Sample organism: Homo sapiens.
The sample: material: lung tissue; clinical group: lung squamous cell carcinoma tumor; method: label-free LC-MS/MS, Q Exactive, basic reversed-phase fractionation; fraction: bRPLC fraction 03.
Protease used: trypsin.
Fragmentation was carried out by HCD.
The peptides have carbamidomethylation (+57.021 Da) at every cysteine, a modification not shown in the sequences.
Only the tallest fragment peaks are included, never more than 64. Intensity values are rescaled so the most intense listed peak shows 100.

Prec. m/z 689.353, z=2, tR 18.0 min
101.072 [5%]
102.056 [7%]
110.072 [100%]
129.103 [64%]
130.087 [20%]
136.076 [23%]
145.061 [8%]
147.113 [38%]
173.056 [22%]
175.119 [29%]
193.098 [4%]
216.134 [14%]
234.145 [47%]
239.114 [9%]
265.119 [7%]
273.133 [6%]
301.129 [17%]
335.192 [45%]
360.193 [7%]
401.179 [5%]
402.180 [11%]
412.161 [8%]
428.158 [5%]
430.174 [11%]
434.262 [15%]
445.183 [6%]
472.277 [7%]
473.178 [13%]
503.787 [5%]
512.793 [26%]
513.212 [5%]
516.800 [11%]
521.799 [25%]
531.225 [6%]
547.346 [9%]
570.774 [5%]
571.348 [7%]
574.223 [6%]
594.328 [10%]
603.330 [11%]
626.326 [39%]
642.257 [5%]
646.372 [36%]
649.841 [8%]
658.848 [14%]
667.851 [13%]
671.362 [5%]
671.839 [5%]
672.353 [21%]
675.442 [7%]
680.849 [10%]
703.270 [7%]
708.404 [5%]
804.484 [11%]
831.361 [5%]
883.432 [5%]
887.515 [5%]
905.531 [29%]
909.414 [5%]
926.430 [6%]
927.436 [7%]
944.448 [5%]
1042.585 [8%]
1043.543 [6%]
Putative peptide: (carb)-EYHTEKLVTSK
Assignment confidence: confident
Other candidates: none found
Chemical formula: C60H96N16O21 | Calculated monoisotopic mass: 1376.6936 Da | Intensity explained: 70% | Protein match: Fibrinogen alpha chain (FGA, P02671) | Observed mass: 1376.691 Da | Stretches of unproven order: none
Peak annotations:
101.072 [5%] = none
102.056 [7%] = imm. E
110.072 [100%] = imm. H
129.103 [64%] = y1-H2O
130.087 [20%] = y1-NH3
136.076 [23%] = imm. Y
145.061 [8%] = a1
147.113 [38%] = y1
173.056 [22%] = b1
175.119 [29%] = none
193.098 [4%] = none
216.134 [14%] = y2-H2O
234.145 [47%] = y2
239.114 [9%] = int HT
265.119 [7%] = none
273.133 [6%] = int YH-CO
301.129 [17%] = int YH
335.192 [45%] = y3
360.193 [7%] = none
401.179 [5%] = none
402.180 [11%] = int YHT
412.161 [8%] = none
428.158 [5%] = none
430.174 [11%] = none
434.262 [15%] = y4
445.183 [6%] = a3
472.277 [7%] = int TEKL
473.178 [13%] = b3
503.787 [5%] = none
512.793 [26%] = y9-H2O(2+)
513.212 [5%] = none
516.800 [11%] = none
521.799 [25%] = y9(2+)
531.225 [6%] = none
547.346 [9%] = y5
570.774 [5%] = none
571.348 [7%] = none
574.223 [6%] = b4
594.328 [10%] = y10-H2O(2+)
603.330 [11%] = y10(2+)
626.326 [39%] = none
642.257 [5%] = none
646.372 [36%] = none
649.841 [8%] = none
658.848 [14%] = none
667.851 [13%] = none
671.362 [5%] = none
671.839 [5%] = none
672.353 [21%] = none
675.442 [7%] = y6
680.849 [10%] = precursor-NH3(2+)
703.270 [7%] = b5
708.404 [5%] = none
804.484 [11%] = y7
831.361 [5%] = b6
883.432 [5%] = none
887.515 [5%] = y8-H2O
905.531 [29%] = y8
909.414 [5%] = none
926.430 [6%] = b7-H2O
927.436 [7%] = b7-H2O 13C
944.448 [5%] = b7
1042.585 [8%] = y9
1043.543 [6%] = none